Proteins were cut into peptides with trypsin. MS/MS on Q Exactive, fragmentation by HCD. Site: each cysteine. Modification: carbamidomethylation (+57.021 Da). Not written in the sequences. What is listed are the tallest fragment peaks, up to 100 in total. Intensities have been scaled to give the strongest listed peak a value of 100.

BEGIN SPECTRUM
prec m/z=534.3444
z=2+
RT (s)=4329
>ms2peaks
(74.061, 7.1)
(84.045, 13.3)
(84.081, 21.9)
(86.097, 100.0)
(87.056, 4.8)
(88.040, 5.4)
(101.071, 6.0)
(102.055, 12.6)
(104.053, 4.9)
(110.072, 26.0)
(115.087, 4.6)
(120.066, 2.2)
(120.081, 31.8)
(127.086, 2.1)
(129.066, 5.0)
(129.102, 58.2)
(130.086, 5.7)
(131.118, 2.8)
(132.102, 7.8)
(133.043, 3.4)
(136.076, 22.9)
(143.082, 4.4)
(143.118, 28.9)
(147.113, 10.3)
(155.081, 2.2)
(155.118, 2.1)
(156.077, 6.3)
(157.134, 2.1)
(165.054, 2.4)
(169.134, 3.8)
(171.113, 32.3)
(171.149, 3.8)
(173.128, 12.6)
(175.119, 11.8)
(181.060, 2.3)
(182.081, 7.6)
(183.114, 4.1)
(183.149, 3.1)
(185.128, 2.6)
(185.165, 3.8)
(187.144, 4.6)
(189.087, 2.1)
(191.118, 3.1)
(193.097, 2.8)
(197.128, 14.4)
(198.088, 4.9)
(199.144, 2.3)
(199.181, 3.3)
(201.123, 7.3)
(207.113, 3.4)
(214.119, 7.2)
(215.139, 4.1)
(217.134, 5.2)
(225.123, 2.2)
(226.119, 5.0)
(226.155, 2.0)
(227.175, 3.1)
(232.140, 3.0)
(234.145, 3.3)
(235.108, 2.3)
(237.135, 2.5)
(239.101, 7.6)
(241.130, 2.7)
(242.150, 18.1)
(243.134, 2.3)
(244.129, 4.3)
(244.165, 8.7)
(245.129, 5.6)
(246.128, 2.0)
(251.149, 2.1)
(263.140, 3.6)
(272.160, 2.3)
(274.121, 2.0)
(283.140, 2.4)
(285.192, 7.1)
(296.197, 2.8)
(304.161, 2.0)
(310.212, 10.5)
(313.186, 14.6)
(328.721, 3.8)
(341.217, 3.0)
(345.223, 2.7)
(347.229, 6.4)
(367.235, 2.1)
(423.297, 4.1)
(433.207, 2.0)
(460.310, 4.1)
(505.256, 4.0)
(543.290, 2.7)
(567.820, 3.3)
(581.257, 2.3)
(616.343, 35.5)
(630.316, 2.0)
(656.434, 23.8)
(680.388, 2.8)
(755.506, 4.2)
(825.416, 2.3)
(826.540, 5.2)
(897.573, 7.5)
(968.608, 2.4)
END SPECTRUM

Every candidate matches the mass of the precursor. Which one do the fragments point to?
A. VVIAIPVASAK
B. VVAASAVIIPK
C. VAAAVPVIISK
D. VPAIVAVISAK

C
Count of matched b and y ions: 3 for A, 5 for B, 13 for C and 3 for D.

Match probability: 0.99
Peak assignments: 84.081: imm K-NH3 | 86.097: imm L/I | 129.102: y1-H2O | 130.086: y1-NH3 | 143.118: a2 | 147.113: y1 | 171.113: b2 | 214.119: int. AAA | 234.145: y2 | 242.150: b3 | 285.192: a4 | 296.197: int. VPV | 310.212: int. PVI | 313.186: b4 | 328.721: y6²⁺ | 347.229: y3 | 367.235: int. AVPV | 423.297: int. PVII | 460.310: y4 | 656.434: y6 | 755.506: y7 | 826.540: y8 | 897.573: y9 | 968.608: y10